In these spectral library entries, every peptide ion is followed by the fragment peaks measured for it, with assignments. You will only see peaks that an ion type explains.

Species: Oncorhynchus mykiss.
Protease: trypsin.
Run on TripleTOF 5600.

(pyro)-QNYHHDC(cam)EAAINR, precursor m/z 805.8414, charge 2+
[1610.68,100] [precursor]
[1085.48,51] [y9]
[948.43,38] [y8]
[833.41,25] [y7]
[498.21,24] [a4]
[544.32,15] [y5]
[526.20,13] [b4]
[778.28,13] [b6]
[663.27,11] [b5]
[797.34,10] [precursor-NH3++]
[611.77,10] [y10++]
[543.25,7] [y9++]
[1067.37,7] [b8]
[796.83,6] [precursor-H2O++]
[931.41,4] [y8-NH3]
[1138.41,4] [b9]
[272.14,3] [y2-NH3]
[673.36,3] [y6]
[1068.44,3] [y9-NH3]
[1322.51,3] [b11]
[534.23,3] [y9-H2O++]
[402.24,3] [y3]
[1222.52,2] [y10]
Confidence: 0.99

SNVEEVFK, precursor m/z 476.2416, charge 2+
[750.41,100] [y6]
[651.34,83] [y5]
[522.29,50] [y4]
[202.08,45] [b2]
[358.16,25] [internal VEE]
[847.42,25] [y7-NH3]
[294.18,17] [y2]
[864.45,8] [y7]
Confidence: 0.99

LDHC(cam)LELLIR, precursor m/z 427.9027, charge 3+
[401.29,100] [y3]
[514.37,49] [y4]
[288.21,42] [y2]
[768.34,30] [b6]
[639.29,21] [b5]
[643.40,17] [y5]
[526.21,14] [b4]
[881.41,14] [b7]
[916.52,7] [y7]
Confidence: 0.99